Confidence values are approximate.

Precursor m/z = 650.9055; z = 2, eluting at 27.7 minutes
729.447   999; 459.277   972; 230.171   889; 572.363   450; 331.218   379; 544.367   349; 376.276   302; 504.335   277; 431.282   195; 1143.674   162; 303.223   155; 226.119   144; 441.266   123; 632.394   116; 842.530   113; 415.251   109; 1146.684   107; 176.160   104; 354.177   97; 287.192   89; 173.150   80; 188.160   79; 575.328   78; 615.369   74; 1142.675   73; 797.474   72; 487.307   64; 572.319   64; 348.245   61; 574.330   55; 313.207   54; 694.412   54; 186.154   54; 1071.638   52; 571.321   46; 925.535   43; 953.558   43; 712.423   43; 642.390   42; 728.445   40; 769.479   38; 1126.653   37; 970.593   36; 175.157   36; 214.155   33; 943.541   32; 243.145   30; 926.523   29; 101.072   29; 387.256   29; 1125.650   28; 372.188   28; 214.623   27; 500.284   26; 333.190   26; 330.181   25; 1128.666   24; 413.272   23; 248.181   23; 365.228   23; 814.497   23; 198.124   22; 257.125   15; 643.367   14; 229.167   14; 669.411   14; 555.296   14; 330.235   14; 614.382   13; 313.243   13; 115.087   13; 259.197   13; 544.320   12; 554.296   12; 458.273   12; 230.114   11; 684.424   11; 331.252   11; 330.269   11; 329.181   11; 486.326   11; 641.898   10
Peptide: [TMT6plex]-TQLPQQK[TMT6plex], confident
Mods: a TMT 6/10/11-plex tag on the N-terminus and a TMT 6/10/11-plex tag on K7; Molecular formula: C52[13C]8H103N13[15N]2O16; Cleavages seen: 6 of 6; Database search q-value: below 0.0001; From protein: Tripartite motif-containing protein 72 (Trim72, Q1XH17); Residues: 131-137; Order taken from the database: none
Annotation: 101.072 -> imm(Q), 198.124 -> internal-PQ-CO, 226.119 -> internal-PQ, 230.171 -> cleaved tag, 257.125 -> internal-QQ, 303.223 -> a1+, 331.218 -> b1+, 354.177 -> internal-PQQ, 365.228 -> y4++, 376.276 -> y1+, 431.282 -> a2+, 441.266 -> b2-H2O+, 459.277 -> b2+, 486.326 -> y2-H2O+, 487.307 -> y2-NH3+, 504.335 -> y2+, 544.367 -> a3+, 572.363 -> b3+, 614.382 -> y3-H2O+, 615.369 -> y3-NH3+, 632.394 -> y3+, 641.898 -> parent-H2O++, 642.390 -> parent-NH3++, 669.411 -> b4+, 712.423 -> y4-NH3+, 729.447 -> y4+, 769.479 -> a5+, 797.474 -> b5+, 842.530 -> y5+, 925.535 -> b6+, 953.558 -> y6-NH3+, 970.593 -> y6+

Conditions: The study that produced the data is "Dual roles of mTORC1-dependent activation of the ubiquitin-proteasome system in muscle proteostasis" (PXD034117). The sample derives from Mus musculus. Sample details: material: skeletal muscle. Peptides were produced with trypsin as the protease. For these measurements the instrument was Q Exactive HF.